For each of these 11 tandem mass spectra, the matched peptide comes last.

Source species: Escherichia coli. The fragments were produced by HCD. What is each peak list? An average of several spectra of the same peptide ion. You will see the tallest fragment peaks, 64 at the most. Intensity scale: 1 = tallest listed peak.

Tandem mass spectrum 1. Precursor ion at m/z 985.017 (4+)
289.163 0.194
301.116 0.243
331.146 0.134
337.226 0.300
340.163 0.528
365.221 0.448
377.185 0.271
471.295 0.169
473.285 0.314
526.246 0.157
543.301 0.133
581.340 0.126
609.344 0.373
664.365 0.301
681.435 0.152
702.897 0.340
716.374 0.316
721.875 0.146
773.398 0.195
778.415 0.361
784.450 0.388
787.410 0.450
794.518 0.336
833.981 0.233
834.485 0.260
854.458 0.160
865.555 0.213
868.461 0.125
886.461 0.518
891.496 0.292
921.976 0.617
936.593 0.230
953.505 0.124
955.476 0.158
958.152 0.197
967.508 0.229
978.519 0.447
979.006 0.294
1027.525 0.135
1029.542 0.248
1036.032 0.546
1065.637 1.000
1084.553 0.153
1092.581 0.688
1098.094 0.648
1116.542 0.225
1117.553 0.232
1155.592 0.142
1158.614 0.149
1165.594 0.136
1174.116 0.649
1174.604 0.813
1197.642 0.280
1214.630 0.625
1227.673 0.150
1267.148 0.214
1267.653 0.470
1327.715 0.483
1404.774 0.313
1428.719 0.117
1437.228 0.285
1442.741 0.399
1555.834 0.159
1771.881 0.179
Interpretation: KTLQPLLAAEPGNAWYLDLATDIDLGQNKANEAINR
Confidence in the match: near certain
Theoretical neutral mass: 3936.0381 Da | Share of listed intensity explained: 66%
Explained peaks: 1065.637 (b10); 1174.604 (y21^2+ M+1); 1092.581 (y20^2+); 1174.116 (y21^2+); 1214.630 (y11); 921.976 (y17^2+); 1036.032 (y19^2+); 340.163 (internal PGNA); 886.461 (y16^2+); 1327.715 (y12); 1267.653 (y22^2+ M+1); 787.410 (y7); 978.519 (y18^2+); 1442.741 (y13); 778.415 (y14^2+); 702.897 (b14^2+); 794.518 (b7); 716.374 (y6); 473.285 (y4); 664.365 (y12^2+); 979.006 (y18^2+ M+1); 1029.542 (y9); 936.593 (b9); 1267.148 (y22^2+); 865.555 (b8); 958.152 (y26^3+); 289.163 (y2); 471.295 (b4); 1555.834 (y14); 526.246 (internal PGNAW); 681.435 (b6); 721.875 (y13^2+); 1155.592 (b32^3+); 1165.594 (y21-NH3^2+); 1027.525 (y19-NH3^2+); 868.461 (b16-H2O^2+)

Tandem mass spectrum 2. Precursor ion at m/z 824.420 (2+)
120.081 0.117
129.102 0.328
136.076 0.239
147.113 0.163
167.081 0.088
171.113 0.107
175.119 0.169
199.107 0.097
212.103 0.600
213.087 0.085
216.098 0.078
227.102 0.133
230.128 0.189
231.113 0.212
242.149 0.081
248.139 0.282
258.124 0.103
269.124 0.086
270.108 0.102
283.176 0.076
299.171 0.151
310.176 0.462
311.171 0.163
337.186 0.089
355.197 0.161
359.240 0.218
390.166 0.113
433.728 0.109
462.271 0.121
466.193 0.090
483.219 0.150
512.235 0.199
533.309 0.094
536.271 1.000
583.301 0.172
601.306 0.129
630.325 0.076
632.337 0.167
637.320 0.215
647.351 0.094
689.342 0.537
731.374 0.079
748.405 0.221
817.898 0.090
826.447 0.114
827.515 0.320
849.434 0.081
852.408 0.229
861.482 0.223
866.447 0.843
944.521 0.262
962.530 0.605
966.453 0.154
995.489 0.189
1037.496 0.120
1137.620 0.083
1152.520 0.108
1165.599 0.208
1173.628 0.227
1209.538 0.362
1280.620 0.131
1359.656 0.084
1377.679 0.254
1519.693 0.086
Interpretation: KGYIANTLTPNVGDAN
Confidence in the match: near certain
Theoretical neutral mass: 1646.8264 Da | Share of listed intensity explained: 17%
Explained peaks: 962.530 (b9); 944.521 (b9-H2O); 136.076 (Imm-Y); 1173.628 (b11); 861.482 (b8); 748.405 (b7); 462.271 (b4); 533.309 (b5); 647.351 (b6); 731.374 (b7-NH3); 630.325 (b6-NH3)

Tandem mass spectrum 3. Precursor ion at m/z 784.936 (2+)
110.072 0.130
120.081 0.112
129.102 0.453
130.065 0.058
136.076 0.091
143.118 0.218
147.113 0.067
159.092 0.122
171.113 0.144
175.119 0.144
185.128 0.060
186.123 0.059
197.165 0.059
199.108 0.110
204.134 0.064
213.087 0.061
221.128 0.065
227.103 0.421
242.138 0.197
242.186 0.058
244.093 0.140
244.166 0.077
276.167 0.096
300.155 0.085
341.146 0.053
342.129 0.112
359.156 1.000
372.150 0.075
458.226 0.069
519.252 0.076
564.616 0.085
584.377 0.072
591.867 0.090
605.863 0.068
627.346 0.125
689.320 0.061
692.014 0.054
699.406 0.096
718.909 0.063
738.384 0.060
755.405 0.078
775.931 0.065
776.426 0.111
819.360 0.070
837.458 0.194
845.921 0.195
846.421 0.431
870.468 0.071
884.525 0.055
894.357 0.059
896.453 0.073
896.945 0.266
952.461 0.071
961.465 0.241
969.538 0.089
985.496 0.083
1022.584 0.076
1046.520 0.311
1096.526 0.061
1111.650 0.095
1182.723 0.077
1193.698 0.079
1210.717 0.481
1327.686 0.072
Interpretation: KITLQN[Deamidated]GKLNVPEN
Confidence in the match: near certain
Theoretical neutral mass: 1567.8570 Da | Share of listed intensity explained: 34%
Explained peaks: 359.156 (y3); 1210.717 (b11); 244.093 (y2-H2O); 342.129 (y3-NH3); 776.426 (precursor-NH3^2+); 699.406 (b6); 1111.650 (b10); 985.496 (y9); 1193.698 (b11-NH3); 1182.723 (a11); 1327.686 (y12); 584.377 (b5); 870.468 (y8); 458.226 (y4); 605.863 (b11^2+); 775.931 (precursor-H2O^2+); 718.909 (b13^2+); 1096.526 (y10-NH3); 242.186 (b2); 884.525 (b8); 341.146 (y3-H2O)

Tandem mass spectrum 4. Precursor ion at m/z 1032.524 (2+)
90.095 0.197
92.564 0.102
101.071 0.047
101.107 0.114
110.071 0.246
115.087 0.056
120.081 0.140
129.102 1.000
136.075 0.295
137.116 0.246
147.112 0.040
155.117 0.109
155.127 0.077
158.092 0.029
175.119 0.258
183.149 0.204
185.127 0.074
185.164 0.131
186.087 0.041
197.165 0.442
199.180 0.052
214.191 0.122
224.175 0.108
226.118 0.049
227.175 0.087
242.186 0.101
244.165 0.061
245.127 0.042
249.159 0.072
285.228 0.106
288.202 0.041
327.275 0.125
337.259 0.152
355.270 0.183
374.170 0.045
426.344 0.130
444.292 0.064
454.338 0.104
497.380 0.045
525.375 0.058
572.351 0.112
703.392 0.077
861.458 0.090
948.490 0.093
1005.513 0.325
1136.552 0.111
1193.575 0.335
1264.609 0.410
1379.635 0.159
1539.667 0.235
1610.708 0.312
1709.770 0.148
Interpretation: KIIVAC[Carbamidomethyl]DAGMGSSAMGAGVLR
Confidence in the match: near certain
Theoretical neutral mass: 2063.0326 Da | Share of listed intensity explained: 53%
Explained peaks: 1264.609 (y14); 1193.575 (y13); 1005.513 (y11); 1610.708 (y17); 175.119 (y1); 1539.667 (y16); 355.270 (b3); 1379.635 (y15); 337.259 (b3-H2O); 1709.770 (y18); 426.344 (a4); 327.275 (a3); 214.191 (a2); 101.107 (a1); 572.351 (y6); 1136.552 (y12); 224.175 (b2-H2O); 454.338 (b4); 242.186 (b2); 948.490 (y10); 861.458 (y9); 227.175 (internal II); 703.392 (y7); 444.292 (y4); 525.375 (b5); 199.180 (internal II-CO); 497.380 (a5); 288.202 (y2); 186.087 (internal GAG); 158.092 (y1-NH3)

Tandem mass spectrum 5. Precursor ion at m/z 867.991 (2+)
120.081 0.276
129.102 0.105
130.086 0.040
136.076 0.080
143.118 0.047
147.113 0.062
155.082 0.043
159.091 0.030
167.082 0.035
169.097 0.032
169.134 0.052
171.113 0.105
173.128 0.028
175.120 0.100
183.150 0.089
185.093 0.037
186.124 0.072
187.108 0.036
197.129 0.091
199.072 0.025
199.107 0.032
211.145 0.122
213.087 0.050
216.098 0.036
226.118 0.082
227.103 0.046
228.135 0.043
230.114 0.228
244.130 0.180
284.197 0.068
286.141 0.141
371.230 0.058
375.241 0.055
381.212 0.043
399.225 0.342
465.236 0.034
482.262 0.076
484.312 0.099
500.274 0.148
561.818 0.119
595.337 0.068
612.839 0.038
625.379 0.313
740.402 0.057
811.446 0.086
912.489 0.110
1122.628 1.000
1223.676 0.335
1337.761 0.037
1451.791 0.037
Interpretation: LGLDITPLTADHISLR
Confidence in the match: near certain
Theoretical neutral mass: 1733.9676 Da | Share of listed intensity explained: 60%
Explained peaks: 1122.628 (y10); 399.225 (b4); 1223.676 (y11); 625.379 (y5); 286.141 (internal GLD); 211.145 (internal PL); 561.818 (y10^2+); 912.489 (y8); 171.113 (b2); 175.120 (y1); 183.150 (internal PL-CO); 811.446 (y7); 284.197 (b3); 371.230 (a4); 740.402 (y6); 375.241 (y3); 143.118 (a2); 381.212 (b4-H2O); 1451.791 (y13); 199.107 (internal TP)

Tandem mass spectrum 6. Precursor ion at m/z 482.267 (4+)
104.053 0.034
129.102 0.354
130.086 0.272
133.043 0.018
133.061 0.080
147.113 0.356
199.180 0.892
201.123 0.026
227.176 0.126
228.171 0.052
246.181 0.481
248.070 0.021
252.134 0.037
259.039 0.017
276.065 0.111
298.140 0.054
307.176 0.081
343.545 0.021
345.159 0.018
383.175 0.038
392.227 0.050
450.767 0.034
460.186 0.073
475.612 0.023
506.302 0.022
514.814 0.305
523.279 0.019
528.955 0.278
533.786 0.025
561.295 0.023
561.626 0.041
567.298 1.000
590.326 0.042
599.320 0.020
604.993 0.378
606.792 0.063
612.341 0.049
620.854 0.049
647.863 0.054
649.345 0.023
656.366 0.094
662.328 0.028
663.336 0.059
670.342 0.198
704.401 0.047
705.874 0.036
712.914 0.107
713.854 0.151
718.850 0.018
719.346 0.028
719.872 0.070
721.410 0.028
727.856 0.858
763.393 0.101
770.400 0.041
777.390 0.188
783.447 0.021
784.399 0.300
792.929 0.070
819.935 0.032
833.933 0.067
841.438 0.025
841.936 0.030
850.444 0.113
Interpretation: LIDC[Carbamidomethyl]LAPDRRVEIEVK
Confidence in the match: near certain
Theoretical neutral mass: 1925.0404 Da | Share of listed intensity explained: 66%
Explained peaks: 567.298 (y14^3+); 199.180 (a2); 246.181 (y2); 604.993 (y15^3+); 147.113 (y1); 129.102 (y1-H2O); 514.814 (y8^2+); 528.955 (y13^3+); 130.086 (y1-NH3); 227.176 (b2); 850.444 (y14^2+); 276.065 (internal DC[Carbamidomethyl]); 712.914 (y12^2+); 656.366 (y11^2+); 460.186 (internal DC[Carbamidomethyl]LA); 792.929 (y13^2+); 719.872 (b12^2+); 647.863 (y11-NH3^2+); 228.171 (y2-H2O); 620.854 (y10^2+); 612.341 (y10-NH3^2+); 704.401 (y12-NH3^2+); 841.936 (y14-NH3^2+); 841.438 (y14-H2O^2+); 475.612 (y12^3+); 506.302 (y8-NH3^2+); 248.070 (internal DC[Carbamidomethyl]-CO); 343.545 (y8^3+); 345.159 (internal C[Carbamidomethyl]LA); 133.043 (Imm-C(cam))

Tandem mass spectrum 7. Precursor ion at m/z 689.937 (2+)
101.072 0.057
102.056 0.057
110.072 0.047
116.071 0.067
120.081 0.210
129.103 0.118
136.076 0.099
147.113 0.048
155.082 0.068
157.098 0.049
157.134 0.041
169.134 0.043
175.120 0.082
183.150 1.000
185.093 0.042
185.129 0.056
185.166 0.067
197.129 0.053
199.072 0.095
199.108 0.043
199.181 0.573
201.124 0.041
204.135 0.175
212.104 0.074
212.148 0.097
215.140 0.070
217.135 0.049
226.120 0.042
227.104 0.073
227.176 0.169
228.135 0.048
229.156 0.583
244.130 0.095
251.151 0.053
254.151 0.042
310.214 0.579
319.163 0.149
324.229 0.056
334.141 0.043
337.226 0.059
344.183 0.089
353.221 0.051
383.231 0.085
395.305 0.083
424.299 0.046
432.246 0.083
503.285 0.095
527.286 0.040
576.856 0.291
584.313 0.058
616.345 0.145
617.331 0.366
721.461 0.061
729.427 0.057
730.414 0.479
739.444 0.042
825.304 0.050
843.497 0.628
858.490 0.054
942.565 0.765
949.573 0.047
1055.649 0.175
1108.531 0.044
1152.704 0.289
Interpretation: LIPLVILNALDGK
Confidence in the match: near certain
Theoretical neutral mass: 1377.8595 Da | Share of listed intensity explained: 54%
Explained peaks: 942.565 (y9); 843.497 (y8); 310.214 (internal PLV); 199.181 (a2); 730.414 (y7); 617.331 (y6); 576.856 (y11^2+); 1152.704 (y11); 1055.649 (y10); 204.135 (y2); 227.176 (b2); 319.163 (y3); 129.103 (y1-H2O); 503.285 (y5); 432.246 (y4); 324.229 (b3); 185.129 (internal AL); 147.113 (y1); 228.135 (internal LN); 157.134 (internal AL-CO)

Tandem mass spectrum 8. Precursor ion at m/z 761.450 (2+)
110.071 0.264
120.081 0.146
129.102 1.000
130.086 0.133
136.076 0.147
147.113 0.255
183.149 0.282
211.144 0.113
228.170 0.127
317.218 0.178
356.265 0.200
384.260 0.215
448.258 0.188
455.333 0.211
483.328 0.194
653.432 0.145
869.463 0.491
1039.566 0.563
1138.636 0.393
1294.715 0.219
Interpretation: KVGVVGIGGLGHMGIK
Confidence in the match: very likely
Theoretical neutral mass: 1520.8861 Da | Share of listed intensity explained: 85%
Explained peaks: 129.102 (y1-H2O); 1039.566 (y11); 869.463 (y9); 1138.636 (y12); 110.071 (Imm-H); 147.113 (y1); 384.260 (b4); 455.333 (a5); 356.265 (a4); 483.328 (b5); 448.258 (y4); 317.218 (y3); 653.432 (b7); 130.086 (y1-NH3); 228.170 (b2); 211.144 (b2-NH3)

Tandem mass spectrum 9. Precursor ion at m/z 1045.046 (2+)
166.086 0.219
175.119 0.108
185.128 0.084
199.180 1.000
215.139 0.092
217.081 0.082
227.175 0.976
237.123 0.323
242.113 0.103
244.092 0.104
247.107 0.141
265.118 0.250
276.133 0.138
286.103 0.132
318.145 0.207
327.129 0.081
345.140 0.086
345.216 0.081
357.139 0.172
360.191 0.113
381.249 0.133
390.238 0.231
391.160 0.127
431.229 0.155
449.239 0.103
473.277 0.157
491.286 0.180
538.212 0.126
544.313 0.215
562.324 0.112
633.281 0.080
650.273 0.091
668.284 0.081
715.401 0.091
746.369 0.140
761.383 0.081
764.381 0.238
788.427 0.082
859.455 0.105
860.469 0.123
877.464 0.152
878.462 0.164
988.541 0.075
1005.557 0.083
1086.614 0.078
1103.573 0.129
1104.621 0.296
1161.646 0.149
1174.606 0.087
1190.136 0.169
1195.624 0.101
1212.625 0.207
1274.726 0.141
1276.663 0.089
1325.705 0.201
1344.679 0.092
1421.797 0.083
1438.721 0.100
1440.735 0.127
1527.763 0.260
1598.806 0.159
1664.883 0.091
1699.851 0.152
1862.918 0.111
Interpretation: LIYTASDLKVGLFQDTSAF
Confidence in the match: near certain
Theoretical neutral mass: 2088.0779 Da | Share of listed intensity explained: 73%
Explained peaks: 199.180 (a2); 227.175 (b2); 237.123 (y2); 1104.621 (b10); 1527.763 (y14); 265.118 (internal YT); 764.381 (b7); 390.238 (b3); 166.086 (y1); 544.313 (b5-H2O); 1212.625 (y11); 1325.705 (y12); 491.286 (b4); 878.462 (b8 M+1); 1598.806 (y15); 473.277 (b4-H2O); 1699.851 (y16); 877.464 (b8); 1161.646 (b11); 1274.726 (b12); 247.107 (internal YT-H2O); 746.369 (b7-H2O); 276.133 (internal FQ); 1440.735 (y13); 391.160 (internal FQD); 562.324 (b5); 1862.918 (y17); 859.455 (b8-H2O); 244.092 (internal QD); 449.239 (internal IYTA); 1664.883 (b15); 650.273 (y6-H2O); 345.140 (internal QDT); 1421.797 (b13); 1005.557 (b9); 217.081 (internal DT); 327.129 (internal QDT-H2O); 668.284 (y6); 1086.614 (b10-H2O)

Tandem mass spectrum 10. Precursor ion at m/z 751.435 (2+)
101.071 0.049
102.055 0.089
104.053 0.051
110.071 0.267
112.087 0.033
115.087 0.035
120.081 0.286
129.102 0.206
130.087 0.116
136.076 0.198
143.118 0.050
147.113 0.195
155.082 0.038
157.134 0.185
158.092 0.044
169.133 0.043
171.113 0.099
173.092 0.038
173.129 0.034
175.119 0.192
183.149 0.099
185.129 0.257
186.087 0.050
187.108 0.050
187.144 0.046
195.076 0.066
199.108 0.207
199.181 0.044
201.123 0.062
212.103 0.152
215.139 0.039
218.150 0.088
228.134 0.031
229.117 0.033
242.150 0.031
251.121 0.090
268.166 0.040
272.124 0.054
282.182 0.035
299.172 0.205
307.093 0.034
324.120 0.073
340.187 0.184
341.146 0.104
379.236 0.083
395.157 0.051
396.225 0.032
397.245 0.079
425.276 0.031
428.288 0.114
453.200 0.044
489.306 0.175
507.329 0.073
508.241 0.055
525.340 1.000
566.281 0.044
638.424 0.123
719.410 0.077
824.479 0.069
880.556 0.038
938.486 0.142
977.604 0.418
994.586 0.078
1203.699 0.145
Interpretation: LANPEPEILPPLAK
Confidence in the match: near certain
Theoretical neutral mass: 1500.8552 Da | Share of listed intensity explained: 59%
Explained peaks: 525.340 (y5); 977.604 (y9); 185.129 (b2); 129.102 (y1-H2O); 299.172 (b3); 147.113 (y1); 157.134 (a2); 340.187 (internal PEI); 489.306 (y9^2+); 212.103 (internal NP); 1203.699 (y11); 638.424 (y6); 130.087 (y1-NH3); 428.288 (y4); 341.146 (internal NPE); 102.055 (Imm-E); 218.150 (y2); 379.236 (internal PPLA); 201.123 (y2-NH3); 508.241 (b5-NH3); 186.087 (internal AN); 566.281 (internal PEPEI); 453.200 (internal PEPE); 158.092 (internal AN-CO); 880.556 (y8); 282.182 (internal PLA); 396.225 (b4)

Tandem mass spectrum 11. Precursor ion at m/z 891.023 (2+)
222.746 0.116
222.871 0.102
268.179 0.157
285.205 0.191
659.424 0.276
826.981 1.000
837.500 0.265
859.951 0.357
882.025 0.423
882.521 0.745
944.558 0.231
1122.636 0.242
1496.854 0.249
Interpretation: KRPVLQDVADRVGVTK
Confidence in the match: very likely
Theoretical neutral mass: 1780.0319 Da | Share of listed intensity explained: 87%
Explained peaks: 826.981 (y15^2+); 882.521 (precursor-NH3^2+); 882.025 (precursor-H2O^2+); 659.424 (y6); 837.500 (b7); 1496.854 (y14); 1122.636 (b10); 944.558 (y9); 285.205 (b2); 268.179 (b2-NH3)